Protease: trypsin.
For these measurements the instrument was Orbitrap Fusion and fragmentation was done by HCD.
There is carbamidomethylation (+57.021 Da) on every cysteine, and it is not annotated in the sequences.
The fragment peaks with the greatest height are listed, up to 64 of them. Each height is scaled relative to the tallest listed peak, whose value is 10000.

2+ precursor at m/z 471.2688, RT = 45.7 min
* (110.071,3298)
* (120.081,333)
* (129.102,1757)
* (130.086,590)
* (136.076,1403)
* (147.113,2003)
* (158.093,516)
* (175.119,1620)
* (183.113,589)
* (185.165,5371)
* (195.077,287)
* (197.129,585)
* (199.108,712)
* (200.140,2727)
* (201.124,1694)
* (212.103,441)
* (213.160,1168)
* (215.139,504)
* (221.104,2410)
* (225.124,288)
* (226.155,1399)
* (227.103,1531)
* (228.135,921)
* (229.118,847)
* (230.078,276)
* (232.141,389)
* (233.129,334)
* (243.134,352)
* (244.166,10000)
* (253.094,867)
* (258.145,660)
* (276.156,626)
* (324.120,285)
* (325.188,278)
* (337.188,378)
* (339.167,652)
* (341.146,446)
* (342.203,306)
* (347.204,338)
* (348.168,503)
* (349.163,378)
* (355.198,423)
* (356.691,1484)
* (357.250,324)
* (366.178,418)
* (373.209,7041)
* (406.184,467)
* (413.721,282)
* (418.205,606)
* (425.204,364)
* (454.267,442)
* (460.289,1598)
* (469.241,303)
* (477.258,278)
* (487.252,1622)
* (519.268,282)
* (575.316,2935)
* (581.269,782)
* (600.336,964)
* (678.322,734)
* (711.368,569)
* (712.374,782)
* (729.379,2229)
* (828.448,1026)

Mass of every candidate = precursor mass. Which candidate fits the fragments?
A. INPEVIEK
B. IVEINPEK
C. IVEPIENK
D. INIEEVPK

IVEINPEK, candidate B. b and y ions matched to peaks: 5 for A, 9 for B, 6 for C and 4 for D.

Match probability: 99%
Peak assignments:
147.113,y1
276.156,y2
373.209,y3
487.252,y4
600.336,y5
729.379,y6
828.448,y7
213.160,b2
342.203,b3
129.102,y1-H2O
130.086,y1-NH3
258.145,y2-H2O
355.198,y3-H2O
469.241,y4-H2O
711.368,y6-H2O
185.165,a2
325.188,int INP
341.146,int NPE